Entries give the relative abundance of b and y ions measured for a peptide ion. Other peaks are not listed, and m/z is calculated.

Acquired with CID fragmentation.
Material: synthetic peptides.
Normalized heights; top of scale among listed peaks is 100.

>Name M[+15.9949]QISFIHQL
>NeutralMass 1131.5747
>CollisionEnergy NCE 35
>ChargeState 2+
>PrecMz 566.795
peak;ProductMz;abundance;Ion
1;260.160;7;y2
2;276.101;32;b2
3;329.190;1;y5 2+
4;389.185;61;b3
5;397.219;36;y3
6;429.248;1;y7 2+
7;437.218;3;b7 2+
8;476.217;11;b4
9;493.277;8;y8 2+
10;501.247;35;b8 2+
11;510.303;26;y4
12;623.286;4;b5
13;657.372;23;y5
14;736.370;13;b6
15;744.404;100;y6
16;857.488;54;y7
17;873.429;14;b7
18;985.547;2;y8
19;1001.487;1;b8
//

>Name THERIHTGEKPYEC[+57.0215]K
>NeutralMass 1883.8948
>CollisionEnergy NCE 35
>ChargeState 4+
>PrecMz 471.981
peak;ProductMz;abundance;Ion
1;147.113;1;y1
2;154.075;1;y2 2+
3;175.424;2;b4 3+
4;213.119;1;b5 3+
5;239.114;23;b2
6;275.471;1;y6 3+
7;292.488;1;b7 3+
8;307.143;20;y2
9;311.495;1;b8 3+
10;318.485;1;y7 3+
11;319.174;3;b5 2+
12;337.492;2;y8 3+
13;348.655;53;y5 2+
14;354.509;1;b9 3+
15;368.156;5;b3
16;371.174;2;y9 3+
17;387.704;11;b6 2+
18;397.207;5;b10 3+
19;412.702;3;y6 2+
20;416.861;11;y10 3+
21;429.558;7;b11 3+
22;436.186;10;y3
23;438.228;8;b7 2+
24;454.555;9;y11 3+
25;466.738;8;b8 2+
26;483.913;3;b12 3+
27;505.734;7;y8 2+
28;506.589;26;y12 3+
29;524.258;7;b4
30;526.927;19;b13 3+
31;549.603;100;y13 3+
32;556.258;28;y9 2+
33;595.290;35;y14 3+
34;595.307;35;b10 2+
35;599.249;18;y4
36;637.342;6;b5
37;643.834;1;b11 2+
38;681.330;1;y11 2+
39;696.302;25;y5
40;725.365;2;b12 2+
41;774.401;4;b6
42;789.887;1;b13 2+
43;824.397;2;y6
44;875.448;1;b7
45;892.431;1;y14 2+
46;932.470;1;b8
47;953.440;1;y7
48;1010.461;1;y8
49;1061.512;1;b9
50;1111.509;1;y9
//

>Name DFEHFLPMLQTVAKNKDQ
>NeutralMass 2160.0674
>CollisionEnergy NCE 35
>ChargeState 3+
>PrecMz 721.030
peak;ProductMz;abundance;Ion
1;252.624;1;y4 2+
2;262.103;5;y2
3;263.103;4;b2
4;265.106;1;b4 2+
5;316.672;1;y5 2+
6;352.190;3;y6 2+
7;390.198;4;y3
8;392.145;3;b3
9;395.182;1;b6 2+
10;401.725;6;y7 2+
11;443.708;7;b7 2+
12;452.248;10;y8 2+
13;504.241;16;y4
14;509.229;8;b8 2+
15;516.278;7;y9 2+
16;529.204;24;b4
17;565.771;8;b9 2+
18;572.820;11;y10 2+
19;629.800;4;b10 2+
20;632.336;29;y5
21;638.340;4;y11 2+
22;676.273;36;b5
23;680.324;12;b11 2+
24;686.866;93;y12 2+
25;703.373;66;y6
26;729.858;1;b12 2+
27;743.408;66;y13 2+
28;765.376;4;b13 2+
29;789.357;70;b6
30;802.442;29;y7
31;816.943;100;y14 2+
32;829.424;1;b14 2+
33;885.472;56;y15 2+
34;886.409;31;b7
35;886.445;31;b15 2+
36;903.489;39;y8
37;950.493;37;b16 2+
38;1008.006;49;b17 2+
39;1017.450;39;b8
40;1023.527;1;y17 2+
41;1031.548;6;y9
42;1130.534;20;b9
43;1144.632;3;y10
44;1258.593;6;b10
45;1275.673;1;y11
46;1359.640;3;b11
47;1372.725;3;y12
48;1458.709;2;b12
49;1485.809;1;y13
50;1529.746;2;b13
51;1657.841;1;b14
//

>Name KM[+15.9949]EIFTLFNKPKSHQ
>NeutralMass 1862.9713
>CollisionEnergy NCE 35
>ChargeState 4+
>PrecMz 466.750
peak;ProductMz;abundance;Ion
1;147.076;3;y1
2;167.092;1;y4 3+
3;186.087;1;y3 2+
4;199.443;1;y5 3+
5;203.094;1;b3 2+
6;242.142;1;y6 3+
7;250.135;1;y4 2+
8;259.636;1;b4 2+
9;276.138;2;b2
10;280.156;1;y7 3+
11;284.135;1;y2
12;298.661;1;y5 2+
13;329.179;6;y8 3+
14;333.170;2;b5 2+
15;362.709;2;y6 2+
16;366.873;12;y9 3+
17;371.167;1;y3
18;383.694;10;b6 2+
19;400.556;26;y10 3+
20;405.180;3;b3
21;419.730;11;y7 2+
22;449.579;13;y11 3+
23;455.913;3;b11 3+
24;487.273;1;y12 3+
25;493.264;100;y8 2+
26;498.611;1;b12 3+
27;499.262;1;y4
28;513.770;1;b8 2+
29;518.264;21;b4
30;527.622;2;b13 3+
31;530.288;1;y13 3+
32;549.806;39;y9 2+
33;570.792;1;b9 2+
34;573.308;16;b14 3+
35;579.299;5;y14 3+
36;596.315;4;y5
37;600.330;39;y10 2+
38;634.839;6;b10 2+
39;665.333;16;b5
40;673.864;4;y11 2+
41;683.365;1;b11 2+
42;724.410;1;y6
43;730.406;1;y12 2+
44;747.413;1;b12 2+
45;766.380;8;b6
46;790.929;1;b13 2+
47;794.928;1;y13 2+
48;838.453;1;y7
49;859.458;1;b14 2+
50;868.445;1;y14 2+
51;879.464;1;b7
52;985.521;1;y8
53;1140.576;1;b9
//

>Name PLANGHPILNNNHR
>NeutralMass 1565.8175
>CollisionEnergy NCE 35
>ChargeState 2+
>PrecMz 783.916
peak;ProductMz;abundance;Ion
1;282.181;1;b3
2;312.178;1;y2
3;344.182;1;b7 2+
4;396.224;2;b4
5;400.724;1;b8 2+
6;426.221;2;y3
7;453.246;2;b5
8;457.266;1;b9 2+
9;489.267;1;y8 2+
10;514.288;1;b10 2+
11;540.264;4;y4
12;557.797;2;y9 2+
13;586.308;2;y10 2+
14;590.305;50;b6
15;628.331;1;b12 2+
16;643.329;7;y11 2+
17;654.307;11;y5
18;678.848;18;y12 2+
19;687.357;2;b7
20;696.860;1;b13 2+
21;735.390;6;y13 2+
22;767.391;34;y6
23;800.441;7;b8
24;880.475;3;y7
25;913.525;6;b9
26;977.528;100;y8
27;1027.568;2;b10
28;1114.586;7;y9
29;1141.611;2;b11
30;1171.608;5;y10
31;1255.654;2;b12
32;1285.651;2;y11
33;1356.688;1;y12
34;1392.713;5;b13
//

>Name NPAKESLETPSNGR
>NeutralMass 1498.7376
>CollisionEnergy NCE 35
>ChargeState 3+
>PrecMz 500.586
peak;ProductMz;abundance;Ion
1;175.119;1;y1
2;206.121;1;b4 2+
3;212.103;6;b2
4;217.111;1;y4 2+
5;232.140;1;y2
6;265.638;58;y5 2+
7;283.140;2;b3
8;314.158;1;b6 2+
9;316.162;34;y6 2+
10;346.183;3;y3
11;370.701;8;b7 2+
12;380.683;2;y7 2+
13;411.235;1;b4
14;433.215;13;y4
15;435.222;29;b8 2+
16;437.225;2;y8 2+
17;485.746;100;b9 2+
18;530.268;90;y5
19;534.272;1;b10 2+
20;540.278;1;b5
21;545.262;1;y10 2+
22;577.788;3;b11 2+
23;609.310;17;y11 2+
24;627.310;3;b6
25;631.316;26;y6
26;634.810;1;b12 2+
27;644.828;10;y12 2+
28;663.320;2;b13 2+
29;693.355;2;y13 2+
30;740.394;6;b7
31;760.358;7;y7
32;869.436;14;b8
33;873.442;1;y8
34;970.484;14;b9
//